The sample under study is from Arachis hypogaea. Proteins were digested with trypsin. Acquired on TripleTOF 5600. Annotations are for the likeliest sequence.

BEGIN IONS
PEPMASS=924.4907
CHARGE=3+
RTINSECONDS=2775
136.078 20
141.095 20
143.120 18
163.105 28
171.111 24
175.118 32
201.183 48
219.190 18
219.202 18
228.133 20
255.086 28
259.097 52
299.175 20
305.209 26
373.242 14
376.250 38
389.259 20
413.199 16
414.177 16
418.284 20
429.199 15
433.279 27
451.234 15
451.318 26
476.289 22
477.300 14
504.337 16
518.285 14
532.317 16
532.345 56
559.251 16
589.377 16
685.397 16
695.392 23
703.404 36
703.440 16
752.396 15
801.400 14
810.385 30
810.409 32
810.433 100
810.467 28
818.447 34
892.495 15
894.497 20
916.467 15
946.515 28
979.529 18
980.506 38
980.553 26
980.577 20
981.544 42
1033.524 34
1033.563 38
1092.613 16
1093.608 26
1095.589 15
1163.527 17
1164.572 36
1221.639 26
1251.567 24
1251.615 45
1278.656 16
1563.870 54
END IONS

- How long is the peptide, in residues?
  A total of 24 residues.

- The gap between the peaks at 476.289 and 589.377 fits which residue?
  The spacing comes out at 113.088. That corresponds to leucine or isoleucine (L/I), residue mass 113.084.

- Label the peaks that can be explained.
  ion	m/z
Imm-Y	136.078
y1	175.118
GIG internal	228.133
GIGA internal	299.175
b1	376.250
b2	433.279
y4	476.289
a3	504.337
b3	532.345
y5	589.377
y6-H2O	685.397
b4	695.392
y6	703.404
y7-NH3	801.400
b5	810.433
y7	818.447
b7	980.553
y9	1033.524
b8	1093.608
y10	1164.572
y11	1251.615

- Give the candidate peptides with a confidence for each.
  (itraq8)-AGVYDIGIGAGLESMSQDNISTIR
How sure: 99%
Next best: none found

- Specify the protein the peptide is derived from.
  acetyl-CoA C-acyltransferase (Ahy_A02g007440, A0A445EC89), residues 159 to 182 (not unique: other genes encoding it, 1).

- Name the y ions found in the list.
  y1, y4, y5, y6, y7, y9, y10 and y11.

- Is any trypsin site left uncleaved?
  None present.

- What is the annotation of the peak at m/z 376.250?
  The m/z 376.250 peak is b1, meaning the first residue (A), charge 1+.